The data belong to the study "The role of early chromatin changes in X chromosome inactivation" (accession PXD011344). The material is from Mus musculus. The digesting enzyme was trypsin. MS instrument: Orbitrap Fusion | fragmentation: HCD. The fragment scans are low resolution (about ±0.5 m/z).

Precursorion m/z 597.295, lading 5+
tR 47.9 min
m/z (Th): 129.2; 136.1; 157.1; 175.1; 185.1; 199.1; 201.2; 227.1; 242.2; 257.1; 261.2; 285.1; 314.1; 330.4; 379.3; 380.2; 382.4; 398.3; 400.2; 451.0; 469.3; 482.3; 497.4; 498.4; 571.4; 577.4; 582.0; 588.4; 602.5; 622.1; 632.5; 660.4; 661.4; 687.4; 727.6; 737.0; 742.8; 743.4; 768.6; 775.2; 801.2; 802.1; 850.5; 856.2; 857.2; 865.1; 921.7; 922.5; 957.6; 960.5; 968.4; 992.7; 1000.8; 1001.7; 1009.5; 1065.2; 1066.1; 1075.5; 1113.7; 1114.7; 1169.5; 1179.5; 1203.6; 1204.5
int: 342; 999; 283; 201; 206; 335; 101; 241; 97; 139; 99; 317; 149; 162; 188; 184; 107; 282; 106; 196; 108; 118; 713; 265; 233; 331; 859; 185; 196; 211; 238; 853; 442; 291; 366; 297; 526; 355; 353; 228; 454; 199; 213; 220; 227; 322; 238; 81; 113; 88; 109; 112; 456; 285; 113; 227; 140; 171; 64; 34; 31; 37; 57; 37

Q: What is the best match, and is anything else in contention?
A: HFIVYPPESAIQFSYKDEENGNRGGK
Posterior probability: 0.99

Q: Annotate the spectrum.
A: 136.1 = imm. Y, 660.4 = b5, 497.4 = b4, 742.8 = y20+++, 1000.8 = y18++, 801.2 = y14++, 661.4 = b5 isotope, 727.6 = y13++, 129.2 = y1-H2O, 577.4 = y15+++, 865.1 = y15++, 285.1 = b2, 398.3 = b3, 498.4 = b4 isotope, 632.5 = a5 or y17-H2O+++, 921.7 = y16++, 775.2 = y21+++, 1065.2 = y19++, 856.2 = b22+++ or y15-H2O++, 602.5 = y11++, 379.3 = b6++, 588.4 = y6, 1075.5 = y10, 257.1 = a2, 469.3 = a4, 400.2 = y4-NH3, 261.2 = y3, 960.5 = y9, 1203.6 = y11, 1204.5 = y11 isotope

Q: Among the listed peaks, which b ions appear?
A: b2, b3, b4, b5 and b6.